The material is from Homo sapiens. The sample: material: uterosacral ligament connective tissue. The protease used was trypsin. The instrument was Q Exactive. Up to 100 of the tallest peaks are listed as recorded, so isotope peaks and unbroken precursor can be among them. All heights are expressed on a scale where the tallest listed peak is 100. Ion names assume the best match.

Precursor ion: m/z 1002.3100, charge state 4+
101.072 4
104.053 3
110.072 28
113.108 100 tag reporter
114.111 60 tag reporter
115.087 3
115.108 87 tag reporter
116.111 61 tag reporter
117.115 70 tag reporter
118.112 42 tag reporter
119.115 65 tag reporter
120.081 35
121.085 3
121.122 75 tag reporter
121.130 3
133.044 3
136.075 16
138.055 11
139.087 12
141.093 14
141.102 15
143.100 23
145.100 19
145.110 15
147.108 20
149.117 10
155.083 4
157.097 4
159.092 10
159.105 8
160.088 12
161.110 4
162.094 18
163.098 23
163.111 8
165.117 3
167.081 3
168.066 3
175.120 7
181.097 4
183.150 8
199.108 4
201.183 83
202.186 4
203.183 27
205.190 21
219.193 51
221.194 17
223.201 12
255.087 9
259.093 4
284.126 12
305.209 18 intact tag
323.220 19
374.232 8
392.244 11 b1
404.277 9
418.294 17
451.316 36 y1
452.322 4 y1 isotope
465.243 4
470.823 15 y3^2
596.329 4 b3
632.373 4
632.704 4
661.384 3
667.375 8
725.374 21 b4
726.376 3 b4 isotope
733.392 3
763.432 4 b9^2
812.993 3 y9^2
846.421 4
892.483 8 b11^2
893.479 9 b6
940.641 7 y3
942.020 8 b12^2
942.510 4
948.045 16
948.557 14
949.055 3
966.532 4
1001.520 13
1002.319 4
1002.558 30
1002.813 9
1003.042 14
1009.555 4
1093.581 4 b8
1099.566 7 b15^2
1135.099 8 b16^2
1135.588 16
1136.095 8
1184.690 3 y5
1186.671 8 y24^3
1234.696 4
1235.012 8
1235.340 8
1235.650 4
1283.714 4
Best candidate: [iTRAQ8plex]-SGFEPASLK[iTRAQ8plex]EEVGEEAIVELVEN[Deamidated]GK[iTRAQ8plex]K[iTRAQ8plex]
Probability: 98%
Formula: C150[13C]28H293N41[15N]4O57 | Precursor mass error: -3.1 ppm | Matched intensity: 47% | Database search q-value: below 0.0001 | Measured neutral mass: 4005.211 Da